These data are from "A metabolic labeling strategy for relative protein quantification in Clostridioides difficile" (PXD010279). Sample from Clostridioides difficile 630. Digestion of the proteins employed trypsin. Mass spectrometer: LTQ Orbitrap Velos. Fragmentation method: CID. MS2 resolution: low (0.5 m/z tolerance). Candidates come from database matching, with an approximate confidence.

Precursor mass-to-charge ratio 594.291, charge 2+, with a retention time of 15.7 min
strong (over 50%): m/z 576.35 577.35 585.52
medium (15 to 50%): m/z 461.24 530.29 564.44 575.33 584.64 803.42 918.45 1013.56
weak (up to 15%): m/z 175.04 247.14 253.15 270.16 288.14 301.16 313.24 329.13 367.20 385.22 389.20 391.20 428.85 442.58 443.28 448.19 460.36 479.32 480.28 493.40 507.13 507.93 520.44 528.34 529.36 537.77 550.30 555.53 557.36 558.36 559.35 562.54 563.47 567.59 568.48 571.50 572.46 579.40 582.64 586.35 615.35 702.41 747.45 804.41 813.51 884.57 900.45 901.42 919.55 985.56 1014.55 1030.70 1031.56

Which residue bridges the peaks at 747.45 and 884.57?
Gap: 137.12 | Match: histidine (H) | Residue mass: 137.06

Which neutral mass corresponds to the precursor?
1186.567 Da, from (m/z − 1.00728) × 2.

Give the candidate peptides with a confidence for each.
IRDTSSSHER, 0.99

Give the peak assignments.
- y1, 175.04
- b2-NH3, 253.15
- b2, 270.16
- b3-H2O, 367.20
- b3, 385.22
- y4, 528.34
- y9++, 537.77
- precursor-H2O++, 585.52
- y5, 615.35
- y6, 702.41
- b7, 747.45
- y7, 803.42
- y7 isotope, 804.41
- b8, 884.57
- y8-H2O, 900.45
- y8, 918.45
- y8 isotope, 919.55
- a9, 985.56
- b9, 1013.56
- b9 isotope, 1014.55

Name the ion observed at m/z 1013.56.
m/z: 1013.56 | Ion: b9 | Description: the first 9 residues (IRDTSSSHE), charge 1+